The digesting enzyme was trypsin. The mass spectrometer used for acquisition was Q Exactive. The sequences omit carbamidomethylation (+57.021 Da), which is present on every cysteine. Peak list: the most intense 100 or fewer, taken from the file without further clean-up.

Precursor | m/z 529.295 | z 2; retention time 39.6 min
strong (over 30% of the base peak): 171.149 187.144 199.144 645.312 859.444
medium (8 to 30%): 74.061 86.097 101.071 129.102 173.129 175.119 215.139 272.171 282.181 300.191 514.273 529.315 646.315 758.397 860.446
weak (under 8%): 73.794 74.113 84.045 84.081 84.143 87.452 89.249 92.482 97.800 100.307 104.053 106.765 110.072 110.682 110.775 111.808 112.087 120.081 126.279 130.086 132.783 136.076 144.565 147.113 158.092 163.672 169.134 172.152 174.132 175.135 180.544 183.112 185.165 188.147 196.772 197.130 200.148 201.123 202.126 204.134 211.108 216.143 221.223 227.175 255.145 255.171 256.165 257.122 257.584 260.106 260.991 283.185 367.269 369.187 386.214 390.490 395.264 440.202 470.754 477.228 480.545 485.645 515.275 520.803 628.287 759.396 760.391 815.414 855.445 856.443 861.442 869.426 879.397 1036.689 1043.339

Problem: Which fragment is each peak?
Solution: 175.119 = y1 +R; 272.171 = y2 +P; 386.214 = y3 +N; 514.273 = y4 +Q; 645.312 = y5 +M; 758.397 = y6 +I; 859.444 = y7 +T; 199.144 = b2 +VV; 300.191 = b3 +T; 158.092 = y1-NH3; 255.145 = y2-NH3; 369.187 = y3-NH3; 628.287 = y5-NH3; 470.754 = y8-H2O²⁺; 282.181 = b3-H2O; 395.264 = b4-H2O; 171.149 = a2; 173.129 = VT-CO internal; 183.112 = VT-H2O internal; 187.144 = TI-CO internal; 197.130 = TI-H2O internal; 201.123 = VT internal; 215.139 = TI internal; 260.106 = MQ internal; 74.061 = imm(T); 84.045 = imm(Q-NH3); 86.097 = imm(L/I); 101.071 = imm(Q); 104.053 = imm(M); 112.087 = imm(R-NH3); 172.152 = a2 iso1; 174.132 = VT-CO internal iso1; 188.147 = TI-CO internal iso1; 200.148 = b2 iso1; 202.126 = VT internal iso1; 216.143 = TI internal iso1; 283.185 = b3-H2O iso1; 515.275 = y4 iso1; 646.315 = y5 iso1; 759.396 = y6 iso1; 860.446 = y7 iso1; 861.442 = y7 iso2

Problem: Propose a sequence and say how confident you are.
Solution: VVTIMQNPR, very high, 99%

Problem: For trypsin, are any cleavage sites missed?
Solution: No site was missed.

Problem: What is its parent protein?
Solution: Small ribosomal subunit protein uS13 (rps18, A0A8P4GEZ0), residues 67 to 75.

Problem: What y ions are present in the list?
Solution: y1, y2, y3, y4, y5, y6 and y7.

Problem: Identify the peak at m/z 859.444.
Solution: Ion: y7. m/z: 859.444. Corresponds to the last 7 residues (TIMQNPR), charge 1+.